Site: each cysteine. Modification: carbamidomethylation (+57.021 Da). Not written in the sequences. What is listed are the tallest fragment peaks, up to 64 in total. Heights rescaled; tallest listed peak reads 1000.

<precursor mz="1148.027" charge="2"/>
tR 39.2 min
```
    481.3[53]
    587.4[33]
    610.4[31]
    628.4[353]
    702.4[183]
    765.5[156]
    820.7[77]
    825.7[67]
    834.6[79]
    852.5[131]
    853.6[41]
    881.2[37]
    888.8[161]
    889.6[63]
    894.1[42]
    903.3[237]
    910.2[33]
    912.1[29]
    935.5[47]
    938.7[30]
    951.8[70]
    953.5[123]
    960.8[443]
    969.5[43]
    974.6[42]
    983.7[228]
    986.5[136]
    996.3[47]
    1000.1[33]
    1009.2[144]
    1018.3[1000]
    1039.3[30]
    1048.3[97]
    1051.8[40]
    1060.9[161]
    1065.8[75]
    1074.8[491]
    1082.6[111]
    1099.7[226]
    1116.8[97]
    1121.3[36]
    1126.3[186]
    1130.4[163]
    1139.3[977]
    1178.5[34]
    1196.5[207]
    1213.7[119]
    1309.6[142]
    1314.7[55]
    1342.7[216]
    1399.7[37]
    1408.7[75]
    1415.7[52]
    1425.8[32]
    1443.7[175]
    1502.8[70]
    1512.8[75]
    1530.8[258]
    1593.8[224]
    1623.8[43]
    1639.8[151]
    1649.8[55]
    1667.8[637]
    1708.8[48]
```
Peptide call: TVETRDGQVINETSHHDDLE (confidence 0.99)
Modifications: none | Chemical formula: C93H147N29O39 | Matched intensity: 78% | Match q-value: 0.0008 | Protein's organism: Pogona vitticeps | Order taken from the database: T1-V2, T4-R5, G7-Q8, H16-D17
Explained peaks:
- 628.4: y5
- 765.5: y6
- 852.5: y7
- 953.5: y8
- 1196.5: y10
- 1309.6: y11
- 1408.7: y12
- 1593.8: y14
- 1708.8: y15
- 983.7: y17^2+
- 1048.3: y18^2+
- 587.4: b5
- 702.4: b6
- 986.5: b9
- 1099.7: b10
- 1213.7: b11
- 1342.7: b12
- 1443.7: b13
- 1530.8: b14
- 1667.8: b15
- 960.8: b17^2+
- 1018.3: b18^2+
- 1074.8: b19^2+
- 610.4: y5-H2O
- 935.5: y8-H2O
- 1178.5: y10-H2O
- 969.5: b9-NH3
- 1425.8: b13-H2O
- 1512.8: b14-H2O
- 1649.8: b15-H2O
- 1314.7: a12
- 1415.7: a13
- 1502.8: a14
- 1639.8: a15
- 1082.6: y9 or b10-NH3
- 1139.3: precursor-H2O^2+
- 853.6: y7 isotope

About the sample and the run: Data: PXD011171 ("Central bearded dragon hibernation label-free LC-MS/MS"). The sample was sourced from Pogona vitticeps. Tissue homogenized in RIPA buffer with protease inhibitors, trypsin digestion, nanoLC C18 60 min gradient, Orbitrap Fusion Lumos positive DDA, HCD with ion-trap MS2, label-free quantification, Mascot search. Proteins were proteolysed with trypsin. MS used: Orbitrap Fusion Lumos. Low-resolution MS/MS; allow 0.5 m/z on fragment masses.